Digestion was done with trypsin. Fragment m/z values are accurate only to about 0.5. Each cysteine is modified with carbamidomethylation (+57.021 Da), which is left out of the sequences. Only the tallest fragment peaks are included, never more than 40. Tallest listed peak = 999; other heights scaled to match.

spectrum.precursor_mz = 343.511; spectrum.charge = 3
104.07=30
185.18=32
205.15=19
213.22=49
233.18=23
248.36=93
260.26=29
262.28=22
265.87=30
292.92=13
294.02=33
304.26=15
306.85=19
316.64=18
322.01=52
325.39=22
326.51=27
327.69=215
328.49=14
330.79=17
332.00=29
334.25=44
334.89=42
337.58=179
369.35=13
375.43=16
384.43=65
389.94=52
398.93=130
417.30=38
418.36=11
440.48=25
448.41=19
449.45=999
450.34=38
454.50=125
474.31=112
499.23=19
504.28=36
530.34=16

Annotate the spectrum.
233.18 -> b(2) | 265.87 -> y(4)^2 | 337.58 -> parent-H2O^3 | 398.93 -> y(6)^2 | 417.30 -> y(3) | 418.36 -> y(3) isotope | 449.45 -> y(7)^2

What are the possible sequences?
MTEHILER
Assignment confidence: secure

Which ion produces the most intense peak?
The ion at m/z 449.45 is y(7)^2, corresponding to the last 7 residues (TEHILER), charge 2+.

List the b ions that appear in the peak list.
b2.

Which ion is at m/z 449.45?
m/z 449.45 is due to y(7)^2, that is, the last 7 residues (TEHILER), charge 2+.

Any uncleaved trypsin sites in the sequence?
Zero.